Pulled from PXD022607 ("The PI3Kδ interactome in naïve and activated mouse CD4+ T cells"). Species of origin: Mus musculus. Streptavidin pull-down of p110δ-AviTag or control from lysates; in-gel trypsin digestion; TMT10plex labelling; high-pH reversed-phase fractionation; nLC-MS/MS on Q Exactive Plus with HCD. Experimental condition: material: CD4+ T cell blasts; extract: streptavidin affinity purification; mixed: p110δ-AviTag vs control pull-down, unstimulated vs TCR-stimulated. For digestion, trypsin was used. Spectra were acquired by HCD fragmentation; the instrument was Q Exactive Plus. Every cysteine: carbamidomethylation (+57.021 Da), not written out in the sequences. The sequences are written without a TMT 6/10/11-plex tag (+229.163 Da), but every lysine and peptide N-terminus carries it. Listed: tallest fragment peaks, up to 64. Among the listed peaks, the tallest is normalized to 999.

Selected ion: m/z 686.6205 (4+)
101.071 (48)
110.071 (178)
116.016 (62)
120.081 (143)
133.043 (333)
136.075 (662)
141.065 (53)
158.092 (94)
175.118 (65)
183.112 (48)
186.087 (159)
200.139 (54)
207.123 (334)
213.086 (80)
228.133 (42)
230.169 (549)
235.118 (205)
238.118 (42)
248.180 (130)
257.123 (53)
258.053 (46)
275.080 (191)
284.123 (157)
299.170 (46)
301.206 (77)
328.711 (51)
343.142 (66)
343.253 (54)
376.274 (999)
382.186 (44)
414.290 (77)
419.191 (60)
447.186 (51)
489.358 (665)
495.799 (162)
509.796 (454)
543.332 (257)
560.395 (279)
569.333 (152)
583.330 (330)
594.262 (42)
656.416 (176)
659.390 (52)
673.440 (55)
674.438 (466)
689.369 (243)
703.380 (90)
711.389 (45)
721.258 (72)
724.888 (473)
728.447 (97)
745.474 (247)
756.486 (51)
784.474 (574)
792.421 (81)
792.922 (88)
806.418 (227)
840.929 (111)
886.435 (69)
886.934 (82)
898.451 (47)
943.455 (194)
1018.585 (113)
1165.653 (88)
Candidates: {"AIELQPHFPDAYCNLANALK": "99%"}
Calculated mass: 2742.4569 Da
Precursor error: -1.5 ppm
Intensity explained: 86%
Bonds covered: 17 of 19
Order taken from the database: P6-H7, P9-D10
What each peak is:
101.071 (48) Q immonium
110.071 (178) H immonium
116.016 (62) ?
120.081 (143) F immonium
133.043 (333) C(cam) immonium
136.075 (662) Y immonium
141.065 (53) ?
158.092 (94) int AN-CO
175.118 (65) ?
183.112 (48) ?
186.087 (159) int AN
200.139 (54) int NL-CO
207.123 (334) int PH-CO
213.086 (80) int PD
228.133 (42) int NL
230.169 (549) cleaved tag
235.118 (205) int PH
238.118 (42) ?
248.180 (130) ?
257.123 (53) int ANA
258.053 (46) ?
275.080 (191) int CN
284.123 (157) int PDA
299.170 (46) int NLA
301.206 (77) b(1)
328.711 (51) ?
343.142 (66) ?
343.253 (54) ?
376.274 (999) y(1)
382.186 (44) int PHF
414.290 (77) b(2)
419.191 (60) ?
447.186 (51) int PDAY
489.358 (665) y(2)
495.799 (162) ?
509.796 (454) b(7)++
543.332 (257) b(3)
560.395 (279) y(3)
569.333 (152) ?
583.330 (330) b(8)++
594.262 (42) int PHFPD
656.416 (176) b(4)
659.390 (52) ?
673.440 (55) ?
674.438 (466) y(4)
689.369 (243) b(10)++
703.380 (90) ?
711.389 (45) ?
721.258 (72) int PDAYCN
724.888 (473) b(11)++
728.447 (97) y(5)-NH3
745.474 (247) y(5)
756.486 (51) ?
784.474 (574) b(5)
792.421 (81) ?
792.922 (88) ?
806.418 (227) b(12)++
840.929 (111) ?
886.435 (69) b(13)++
886.934 (82) b(13)++ isotope
898.451 (47) ?
943.455 (194) b(14)++
1018.585 (113) b(7)
1165.653 (88) b(8)